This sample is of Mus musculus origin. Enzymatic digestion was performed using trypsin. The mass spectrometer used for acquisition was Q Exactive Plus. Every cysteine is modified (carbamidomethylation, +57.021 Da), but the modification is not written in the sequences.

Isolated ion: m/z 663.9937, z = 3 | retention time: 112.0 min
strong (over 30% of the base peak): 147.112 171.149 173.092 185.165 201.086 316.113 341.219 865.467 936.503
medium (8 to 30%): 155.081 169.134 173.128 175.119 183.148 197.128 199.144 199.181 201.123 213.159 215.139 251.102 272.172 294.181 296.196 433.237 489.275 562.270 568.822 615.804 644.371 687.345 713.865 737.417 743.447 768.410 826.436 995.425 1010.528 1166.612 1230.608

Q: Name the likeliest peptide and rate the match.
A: AEDFTPVFM[+15.9949]APPVHYPR
How sure: 90%

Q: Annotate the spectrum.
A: 169.134 int(PV-28) | 173.092 a2 | 175.119 y1 | 197.128 int(PV) | 201.086 b2 | 272.172 y2 | 294.181 int(PPV) | 316.113 b3 | 433.237 y7^2 | 562.270 int(PVFM[+15.9949]A) | 615.804 y10^2 | 713.865 y12^2 | 768.410 y6 | 865.467 y7 | 936.503 y8 | 1166.612 y10-64 | 1230.608 y10

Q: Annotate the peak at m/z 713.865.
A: Identity of m/z 713.865: y12^2 - the last 12 residues (PVFMAPPVHYPR), charge 2+.

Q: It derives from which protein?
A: Grainyhead-like protein 2 homolog (Grhl2, Q8K5C0), residues 160 to 176.